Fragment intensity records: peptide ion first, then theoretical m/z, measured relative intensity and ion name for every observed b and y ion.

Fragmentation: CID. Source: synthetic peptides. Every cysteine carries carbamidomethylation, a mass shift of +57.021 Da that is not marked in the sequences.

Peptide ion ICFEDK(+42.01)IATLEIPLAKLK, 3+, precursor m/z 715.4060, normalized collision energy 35
274.122 [50] <b2>; 560.771 [20] <b9 2+>;
572.413 [10] <y5>; 598.884 [20] <y11 2+>;
655.426 [10] <y12 2+>; 665.260 [20] <b5>;
669.466 [100] <y6>; 681.834 [10] <b11 2+>;
740.479 [40] <y13 2+>; 782.550 [30] <y7>;
797.993 [40] <y14 2+>; 835.365 [20] <b6>;
862.514 [140] <y15 2+>; 911.592 [40] <y8>;
936.048 [999] <y16 2+>; 948.450 [20] <b7>;
1016.063 [150] <y17 2+>; 1019.487 [10] <b8>;
1024.677 [10] <y9>; 1120.534 [10] <b9>;
1125.724 [10] <y10>; 1196.761 [20] <y11>

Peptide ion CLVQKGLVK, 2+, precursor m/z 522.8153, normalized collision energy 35
246.181 [644] <y2>; 274.122 [311] <b2>;
359.265 [44] <y3>; 373.190 [289] <b3>;
386.258 [89] <y7 2+>; 416.287 [222] <y4>;
442.800 [89] <y8 2+>; 501.249 [200] <b4>;
544.382 [178] <y5>; 629.344 [44] <b5>;
672.440 [400] <y6>; 686.365 [44] <b6>;
771.509 [999] <y7>; 799.449 [222] <b7>;
898.518 [444] <b8>

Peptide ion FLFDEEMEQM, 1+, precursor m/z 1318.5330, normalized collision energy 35
408.228 [20] <b3>; 523.255 [50] <b4>;
652.298 [110] <b5>; 667.243 [30] <y5>;
781.340 [200] <b6>; 796.285 [60] <y6>;
911.312 [50] <y7>; 912.381 [370] <b7>;
1041.423 [699] <b8>; 1058.380 [130] <y8>;
1169.482 [999] <b9>; 1171.465 [40] <y9>

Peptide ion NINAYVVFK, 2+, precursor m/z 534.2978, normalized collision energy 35
228.134 [220] <b2>; 294.181 [40] <y2>;
342.177 [30] <b3>; 393.250 [40] <y3>;
413.214 [60] <b4>; 420.734 [10] <y7 2+>;
477.276 [40] <y8 2+>; 492.318 [30] <y4>;
576.278 [20] <b5>; 655.381 [90] <y5>;
675.346 [30] <b6>; 726.419 [110] <y6>;
774.414 [30] <b7>; 840.461 [999] <y7>;
921.483 [10] <b8>

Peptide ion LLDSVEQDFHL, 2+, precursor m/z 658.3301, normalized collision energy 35
227.175 [130] <b2>; 269.161 [70] <y2>;
342.202 [200] <b3>; 416.229 [200] <y3>;
429.234 [110] <b4>; 444.217 [30] <y7 2+>;
487.733 [30] <y8 2+>; 528.303 [310] <b5>;
531.256 [270] <y4>; 545.246 [240] <y9 2+>;
592.783 [929] <b10 2+>; 601.788 [260] <y10 2+>;
785.404 [150] <b7>; 788.357 [999] <y6>;
887.426 [170] <y7>; 900.431 [120] <b8>;
974.458 [260] <y8>; 1047.499 [40] <b9>;
1089.485 [649] <y9>; 1184.558 [20] <b10>

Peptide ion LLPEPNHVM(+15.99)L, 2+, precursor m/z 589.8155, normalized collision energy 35
227.175 [30] <b2>; 476.731 [999] <y8 2+>;
524.268 [20] <b9 2+>; 533.273 [10] <y9 2+>;
726.360 [40] <y6>; 952.456 [90] <y8>

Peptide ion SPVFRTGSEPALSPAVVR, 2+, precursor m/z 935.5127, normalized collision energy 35
284.160 [10] <b3>; 431.229 [10] <b4>;
481.241 [10] <b9 2+>; 541.346 [110] <y5>;
565.285 [20] <b11 2+>; 587.330 [90] <b5>;
621.828 [20] <b12 2+>; 628.378 [100] <y6>;
665.344 [10] <b13 2+>; 688.378 [20] <b6>;
713.870 [10] <b14 2+>; 720.402 [50] <y14 2+>;
741.462 [50] <y7>; 745.399 [20] <b7>;
749.388 [30] <b15 2+>; 793.936 [70] <y15 2+>;
798.923 [20] <b16 2+>; 812.499 [20] <y8>;
832.431 [50] <b8>; 843.470 [60] <y16 2+>;
848.457 [20] <b17 2+>; 891.997 [60] <y17 2+>;
909.552 [999] <y9>; 961.474 [509] <b9>;
1038.594 [60] <y10>; 1125.626 [50] <y11>;
1129.564 [70] <b11>; 1182.648 [190] <y12>;
1242.648 [130] <b12>; 1283.695 [290] <y13>;
1329.680 [150] <b13>; 1497.770 [40] <b15>;
1596.838 [30] <b16>; 1695.906 [120] <b17>

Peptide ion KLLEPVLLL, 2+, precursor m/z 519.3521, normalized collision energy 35
242.186 [20] <b2>; 245.186 [260] <y2>;
355.270 [80] <b3>; 358.270 [60] <y3>;
397.263 [60] <b7 2+>; 453.805 [999] <b8 2+>;
484.313 [260] <b4>; 554.391 [220] <y5>;
680.434 [110] <b6>; 683.434 [60] <y6>;
793.518 [549] <b7>; 906.602 [330] <b8>

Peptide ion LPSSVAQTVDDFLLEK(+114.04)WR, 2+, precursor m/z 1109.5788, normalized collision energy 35
361.198 [190] <y2>; 385.208 [20] <b4>;
484.277 [110] <b5>; 555.314 [120] <b6>;
603.336 [799] <y3>; 683.372 [140] <b7>;
732.379 [849] <y4>; 768.396 [30] <y11 2+>;
784.420 [100] <b8>; 832.426 [20] <y12 2+>;
845.463 [769] <y5>; 867.944 [70] <y13 2+>;
883.488 [100] <b9>; 917.478 [40] <y14 2+>;
929.483 [10] <b16 2+>; 958.547 [450] <y6>;
960.994 [120] <y15 2+>; 998.515 [350] <b10>;
1004.510 [130] <y16 2+>; 1022.523 [30] <b17 2+>;
1053.037 [470] <y17 2+>; 1105.615 [20] <y7>;
1113.542 [10] <b11>; 1220.642 [599] <y8>;
1260.611 [80] <b12>; 1335.669 [999] <y9>;
1373.695 [80] <b13>; 1434.738 [579] <y10>;
1486.779 [100] <b14>; 1535.785 [779] <y11>;
1615.821 [100] <b15>; 1663.844 [220] <y12>;
1734.881 [549] <y13>; 1833.949 [50] <y14>;
1857.959 [130] <b16>; 1920.981 [10] <y15>

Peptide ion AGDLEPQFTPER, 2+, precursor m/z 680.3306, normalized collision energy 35
244.093 [30] <b3>; 357.177 [30] <b4>;
401.214 [170] <y3>; 437.725 [40] <y7 2+>;
486.219 [320] <b5>; 502.262 [150] <y4>;
558.788 [10] <y9 2+>; 616.301 [20] <y10 2+>;
649.330 [50] <y5>; 711.331 [20] <b7>;
858.399 [100] <b8>; 874.442 [999] <y7>;
959.447 [120] <b9>; 1003.484 [110] <y8>;
1185.542 [10] <b11>

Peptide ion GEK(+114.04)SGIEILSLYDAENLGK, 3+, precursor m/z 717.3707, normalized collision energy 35
204.134 [20] <y2>; 317.218 [60] <y3>;
429.209 [70] <b3>; 431.261 [200] <y4>;
455.219 [60] <y8 2+>; 464.740 [70] <b8 2+>;
511.761 [30] <y9 2+>; 516.241 [30] <b4>;
521.282 [140] <b9 2+>; 555.277 [170] <y10 2+>;
560.304 [180] <y5>; 564.798 [180] <b10 2+>;
573.263 [10] <b5>; 611.819 [250] <y11 2+>;
621.340 [220] <b11 2+>; 631.341 [200] <y6>;
668.361 [50] <y12 2+>; 686.347 [140] <b6>;
702.872 [190] <b12 2+>; 732.883 [10] <y13 2+>;
746.368 [460] <y7>; 760.386 [210] <b13 2+>;
789.425 [30] <y14 2+>; 795.904 [100] <b14 2+>;
815.389 [90] <b7>; 817.935 [30] <y15 2+>;
860.425 [110] <b15 2+>; 861.451 [230] <y16 2+>;
909.431 [999] <y8>; 917.447 [150] <b16 2+>;
928.473 [150] <b8>; 973.989 [500] <b17 2+>;
982.520 [30] <y17 2+>; 1002.500 [130] <b18 2+>;
1022.515 [110] <y9>; 1041.557 [100] <b9>;
1109.547 [180] <y10>; 1128.589 [70] <b10>;
1222.631 [20] <y11>; 1241.674 [30] <b11>

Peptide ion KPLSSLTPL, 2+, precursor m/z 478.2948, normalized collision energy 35
226.155 [20] <b2>; 229.155 [739] <y2>;
330.202 [70] <y3>; 339.239 [30] <b3>;
412.747 [80] <b8 2+>; 426.271 [20] <b4>;
626.387 [70] <b6>; 727.435 [999] <b7>;
730.435 [10] <y7>; 824.488 [20] <b8>